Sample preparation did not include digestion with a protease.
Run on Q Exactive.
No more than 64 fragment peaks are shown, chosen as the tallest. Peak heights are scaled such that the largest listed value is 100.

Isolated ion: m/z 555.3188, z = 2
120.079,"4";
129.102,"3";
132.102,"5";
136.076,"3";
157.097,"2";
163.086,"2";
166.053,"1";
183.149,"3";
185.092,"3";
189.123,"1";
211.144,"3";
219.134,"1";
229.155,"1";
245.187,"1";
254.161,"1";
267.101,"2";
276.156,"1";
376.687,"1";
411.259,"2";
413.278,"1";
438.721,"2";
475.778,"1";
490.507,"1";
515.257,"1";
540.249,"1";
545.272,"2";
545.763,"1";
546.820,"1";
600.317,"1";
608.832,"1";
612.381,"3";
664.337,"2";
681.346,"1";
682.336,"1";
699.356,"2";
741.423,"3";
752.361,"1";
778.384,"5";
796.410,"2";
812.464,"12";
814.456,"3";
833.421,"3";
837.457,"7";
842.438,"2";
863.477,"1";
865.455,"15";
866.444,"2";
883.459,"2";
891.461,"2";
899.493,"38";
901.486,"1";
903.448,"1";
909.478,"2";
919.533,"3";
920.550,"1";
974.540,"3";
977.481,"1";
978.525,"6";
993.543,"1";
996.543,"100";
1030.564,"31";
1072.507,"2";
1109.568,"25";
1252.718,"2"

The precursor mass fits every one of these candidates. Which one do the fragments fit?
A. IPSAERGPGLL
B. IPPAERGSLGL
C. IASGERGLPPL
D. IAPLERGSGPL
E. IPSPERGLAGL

Answer: A (IPSAERGPGLL). Compare the matched b and y ions: 10 for A, 6 for B, 4 for C, 4 for D and 7 for E.

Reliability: 99%
What each peak is:
132.102	y1
157.097	int PS-CO
183.149	a2
185.092	int PS
211.144	b2
245.187	y2
612.381	y6
741.423	y7
812.464	y8
837.457	a9
865.455	b9
899.493	y9
978.525	b10
996.543	y10